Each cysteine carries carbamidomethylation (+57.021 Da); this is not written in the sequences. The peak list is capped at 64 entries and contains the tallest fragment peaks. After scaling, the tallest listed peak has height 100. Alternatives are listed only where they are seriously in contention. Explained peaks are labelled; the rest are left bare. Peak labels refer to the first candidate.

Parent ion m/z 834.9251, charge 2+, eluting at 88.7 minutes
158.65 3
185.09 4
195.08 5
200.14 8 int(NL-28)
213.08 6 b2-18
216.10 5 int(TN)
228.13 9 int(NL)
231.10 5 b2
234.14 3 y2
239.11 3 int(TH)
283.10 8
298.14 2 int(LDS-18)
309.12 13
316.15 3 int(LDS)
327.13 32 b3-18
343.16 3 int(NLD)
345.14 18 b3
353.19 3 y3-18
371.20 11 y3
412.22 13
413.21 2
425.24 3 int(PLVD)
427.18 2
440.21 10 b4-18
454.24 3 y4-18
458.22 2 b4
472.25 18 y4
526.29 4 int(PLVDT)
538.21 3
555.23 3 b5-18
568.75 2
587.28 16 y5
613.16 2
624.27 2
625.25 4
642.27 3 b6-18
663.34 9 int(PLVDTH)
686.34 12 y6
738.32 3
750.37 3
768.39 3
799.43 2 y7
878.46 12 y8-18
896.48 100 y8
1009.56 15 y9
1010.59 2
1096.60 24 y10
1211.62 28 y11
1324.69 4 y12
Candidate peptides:
  ETNLDSLPLVDTHSK	99%
Elemental formula: C71H117N19O27 | Calculated monoisotopic mass: 1667.8366 Da | Mass error: -0.6 ppm | Bonds covered: 12 of 14 | Species: Homo sapiens | Precursor neutral mass: 1667.836 Da

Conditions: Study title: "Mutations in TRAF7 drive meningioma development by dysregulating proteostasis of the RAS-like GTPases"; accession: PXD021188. The biological material was derived from Homo sapiens. Protein cleavage by trypsin. Instrument: Q Exactive HF.